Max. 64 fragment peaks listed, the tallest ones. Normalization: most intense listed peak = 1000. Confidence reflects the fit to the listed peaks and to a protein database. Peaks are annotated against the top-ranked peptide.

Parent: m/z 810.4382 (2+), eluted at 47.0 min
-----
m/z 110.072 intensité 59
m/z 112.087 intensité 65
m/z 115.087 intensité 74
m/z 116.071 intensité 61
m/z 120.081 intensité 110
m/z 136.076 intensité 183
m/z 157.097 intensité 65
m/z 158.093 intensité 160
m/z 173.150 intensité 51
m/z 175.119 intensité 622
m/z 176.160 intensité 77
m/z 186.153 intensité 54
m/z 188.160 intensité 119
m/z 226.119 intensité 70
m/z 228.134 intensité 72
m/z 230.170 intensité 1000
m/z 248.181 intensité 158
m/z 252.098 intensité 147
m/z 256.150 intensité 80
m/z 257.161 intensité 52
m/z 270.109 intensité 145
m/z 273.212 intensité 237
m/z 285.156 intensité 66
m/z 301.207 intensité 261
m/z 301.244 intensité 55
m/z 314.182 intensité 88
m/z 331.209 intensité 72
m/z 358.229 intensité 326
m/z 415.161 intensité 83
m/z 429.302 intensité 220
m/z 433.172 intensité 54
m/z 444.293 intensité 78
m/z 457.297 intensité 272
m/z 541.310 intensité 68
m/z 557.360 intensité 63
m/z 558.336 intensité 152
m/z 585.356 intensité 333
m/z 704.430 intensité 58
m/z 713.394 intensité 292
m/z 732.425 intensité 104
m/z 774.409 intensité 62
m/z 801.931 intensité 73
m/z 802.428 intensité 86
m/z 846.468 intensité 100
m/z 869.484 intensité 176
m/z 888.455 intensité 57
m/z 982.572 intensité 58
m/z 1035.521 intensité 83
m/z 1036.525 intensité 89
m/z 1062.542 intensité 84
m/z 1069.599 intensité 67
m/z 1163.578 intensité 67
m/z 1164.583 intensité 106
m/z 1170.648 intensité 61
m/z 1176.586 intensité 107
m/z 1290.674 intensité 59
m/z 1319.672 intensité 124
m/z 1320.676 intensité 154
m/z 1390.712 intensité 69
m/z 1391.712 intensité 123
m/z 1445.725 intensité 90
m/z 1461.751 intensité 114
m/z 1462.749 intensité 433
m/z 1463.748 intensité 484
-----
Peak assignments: 112.09 -> imm(R-NH3), 120.08 -> imm(F), 157.10 -> internal-GV, 158.09 -> y1-NH3, 175.12 -> y1, 228.13 -> internal-VQ, 230.17 -> cleaved tag, 257.16 -> y2-NH3, 273.21 -> a1, 285.16 -> internal-GVQ, 301.21 -> b1, 314.18 -> y3-NH3, 331.21 -> y3, 358.23 -> b2, 429.30 -> a3, 444.29 -> y4, 457.30 -> b3, 541.31 -> y5-NH3, 557.36 -> a4, 558.34 -> y5, 585.36 -> b4, 704.43 -> a5, 732.43 -> b5, 774.41 -> y7, 801.93 -> prec-NH3²⁺, 802.43 -> prec-NH3²⁺+i, 846.47 -> b6, 888.46 -> y8, 1035.52 -> y9, 1036.53 -> y9+i, 1062.54 -> b8, 1163.58 -> y10, 1176.59 -> b9, 1319.67 -> y12, 1320.68 -> y12+i
Top hit: [+229.1629]-AGVQFNSENLGVR
Probability: 99%
Other possibilities: n/a
Calculated monoisotopic mass: 1618.8630 Da; Mass error: -0.7 ppm; Share of listed intensity explained: 61%; Cleavages seen: 10 of 12; Stretches of unproven order: S7-E8, G11-V12

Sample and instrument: The analysed material came from Synechococcus elongatus PCC 7942 = FACHB-805. Recorded for this sample: strain: PCC 7942. Proteolysis: trypsin. Acquired on Q Exactive HF.